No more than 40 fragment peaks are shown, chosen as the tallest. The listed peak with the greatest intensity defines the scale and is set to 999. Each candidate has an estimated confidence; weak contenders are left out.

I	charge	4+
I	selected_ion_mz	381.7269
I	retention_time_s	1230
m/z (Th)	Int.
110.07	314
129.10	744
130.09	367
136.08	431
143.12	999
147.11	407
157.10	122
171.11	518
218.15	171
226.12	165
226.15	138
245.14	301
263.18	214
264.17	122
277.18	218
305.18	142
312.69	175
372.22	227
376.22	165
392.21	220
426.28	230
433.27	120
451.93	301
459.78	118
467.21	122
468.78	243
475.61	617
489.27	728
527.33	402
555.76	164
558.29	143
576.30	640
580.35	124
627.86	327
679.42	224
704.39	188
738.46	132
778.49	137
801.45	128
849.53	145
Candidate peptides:
  VAVVRTPPKSPSSAK - very high
Modified residues: none
Formula: C67H118N20O20
Calculated mass: 1522.8831 Da
Mass error: -3.0 ppm
Share of listed intensity explained: 66%
Cleavages seen: 12 of 14
From protein: Microtubule-associated protein tau (MAPT, P10636)
Taxon: Homo sapiens
Observed mass: 1522.878 Da
Stretches of unproven order: V4-R5, T6-P7
Annotation:
y1-H2O	129.10
y1-NH3	130.09
a2	143.12
y1	147.11
b2	171.11
y2	218.15
int. PK	226.15
y5(2+)	245.14
b5(2+)	263.18
y3	305.18
y4	392.21
int. AVVR	426.28
y13(3+)	451.93
y14(3+)	475.61
y5	489.27
y6-H2O	558.29
y6	576.30
y12(2+)	627.86
y7	704.39
y8	801.45

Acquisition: The sample was taken from Homo sapiens. Sarkosyl-insoluble pellets dissolved in hexafluoroisopropanol, dried, reduced/alkylated in urea, digested with Lys-C then trypsin, desalted on C18/Poros R3 stage tips; label-free LC-MS/MS on Q Exactive Plus Orbitrap. The sample: material: brain; extract: sarkosyl-insoluble fraction; clinical group: Parkinson's disease; method: label-free LC-MS/MS, Q Exactive Plus. Digested with trypsin. Ion dissociation was performed by HCD.